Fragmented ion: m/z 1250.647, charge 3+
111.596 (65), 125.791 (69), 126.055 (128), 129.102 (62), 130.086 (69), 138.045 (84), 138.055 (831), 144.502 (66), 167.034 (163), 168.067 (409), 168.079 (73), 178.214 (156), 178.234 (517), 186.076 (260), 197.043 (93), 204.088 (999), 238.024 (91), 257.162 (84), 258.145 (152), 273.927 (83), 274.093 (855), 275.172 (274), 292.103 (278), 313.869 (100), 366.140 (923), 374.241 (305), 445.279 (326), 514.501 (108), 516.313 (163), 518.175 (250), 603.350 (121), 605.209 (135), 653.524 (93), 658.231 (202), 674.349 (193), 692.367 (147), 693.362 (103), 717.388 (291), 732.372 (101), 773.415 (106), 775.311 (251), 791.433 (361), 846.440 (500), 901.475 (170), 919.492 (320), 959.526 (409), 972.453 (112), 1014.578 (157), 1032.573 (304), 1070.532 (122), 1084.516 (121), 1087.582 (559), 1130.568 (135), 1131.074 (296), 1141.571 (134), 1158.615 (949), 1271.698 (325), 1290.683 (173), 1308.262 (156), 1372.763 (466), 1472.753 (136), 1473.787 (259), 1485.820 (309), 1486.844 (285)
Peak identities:
275.17,y2 +QK
374.24,y3 +V
445.28,y4 +A
516.31,y5 +A
603.35,y6 +S
717.39,y7 +N
846.44,y8 +E
959.53,y9 +I
1087.58,y10 +Q
1158.62,y11 +A
1271.70,y12 +L
1372.76,y13 +T
1485.82,y14 +L
1130.57,y21++
692.37,b6
791.43,b7 +V
919.49,b9 +GA
1032.57,b10 +I
1290.68,b13 +SNG
129.10,y1-H2O
130.09,y1-NH3
257.16,y2-H2O
258.15,y2-NH3
1070.53,y10-NH3
1141.57,y11-NH3
674.35,b6-H2O
773.42,b7-H2O
901.48,b9-H2O
1014.58,b10-H2O
1472.75,b15-H2O
1473.79,b15-NH3
518.18,internal PC[Carbamidomethyl]ME
605.21,internal PC[Carbamidomethyl]MES
1131.07,y21++ iso1
Candidate peptides:
#1 SLVQTYVGAISNGSLPC[Carbamidomethyl]MESAVLTLAQIENSAAVQK [99%]
Mods: carbamidomethylation on C17; Formula: C161H269N43O55S2; Bonds covered: 19 of 35; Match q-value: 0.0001; Protein's organism: Mus musculus

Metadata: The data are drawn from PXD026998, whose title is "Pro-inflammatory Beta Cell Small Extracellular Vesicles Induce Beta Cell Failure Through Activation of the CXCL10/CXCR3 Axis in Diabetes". The sample originates from Mus musculus. Sample conditions: strain: MIN6; material: small extracellular vesicles from beta cells; treatment: pro-inflammatory cytokines. Digestion enzyme: trypsin. Setup: Orbitrap Fusion Lumos, HCD.